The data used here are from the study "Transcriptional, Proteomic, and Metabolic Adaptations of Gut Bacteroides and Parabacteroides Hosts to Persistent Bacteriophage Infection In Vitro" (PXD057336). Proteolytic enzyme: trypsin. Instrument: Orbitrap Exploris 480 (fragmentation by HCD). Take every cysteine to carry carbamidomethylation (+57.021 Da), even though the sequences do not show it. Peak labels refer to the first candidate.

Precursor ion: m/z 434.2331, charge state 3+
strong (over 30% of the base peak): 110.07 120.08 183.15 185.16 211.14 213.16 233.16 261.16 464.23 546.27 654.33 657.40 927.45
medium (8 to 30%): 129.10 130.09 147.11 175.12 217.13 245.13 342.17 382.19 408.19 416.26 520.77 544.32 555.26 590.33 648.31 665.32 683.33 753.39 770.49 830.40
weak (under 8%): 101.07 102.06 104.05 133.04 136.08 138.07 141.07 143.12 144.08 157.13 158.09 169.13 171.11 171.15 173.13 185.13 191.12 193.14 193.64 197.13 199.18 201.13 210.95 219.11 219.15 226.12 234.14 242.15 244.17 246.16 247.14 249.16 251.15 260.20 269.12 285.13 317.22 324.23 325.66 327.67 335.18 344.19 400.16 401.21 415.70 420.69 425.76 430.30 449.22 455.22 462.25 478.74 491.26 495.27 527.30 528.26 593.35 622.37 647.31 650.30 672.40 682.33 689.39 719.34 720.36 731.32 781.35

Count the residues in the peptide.
Its length is 11 residues.

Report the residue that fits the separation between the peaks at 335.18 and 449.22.
Spacing 114.04 -> asparagine (N), residue mass 114.04.

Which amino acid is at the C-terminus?
Lysine (K).

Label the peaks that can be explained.
147.11  y1 +K
335.18  y3 +GM
449.22  y4 +N
546.27  y5 +P
683.33  y6 +H
342.17  y6^2
830.40  y7 +F
415.70  y7^2
927.45  y8 +P
464.23  y8^2
520.77  y9^2 +L
261.16  b2 +IF
129.10  y1-H2O
130.09  y1-NH3
233.16  a2
269.12  internal-PNG
382.19  internal-PFH
400.16  internal-PNGM
495.27  internal-LPFH
650.30  internal-PFHPNG
104.05  imm. M
110.07  imm. H
120.08  imm. F

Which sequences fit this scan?
IFLPFHPNGMK (confidence 99%)

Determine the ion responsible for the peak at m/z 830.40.
m/z 830.40 is identified as y7, representing the last 7 residues (FHPNGMK), charge 1+.

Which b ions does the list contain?
b2.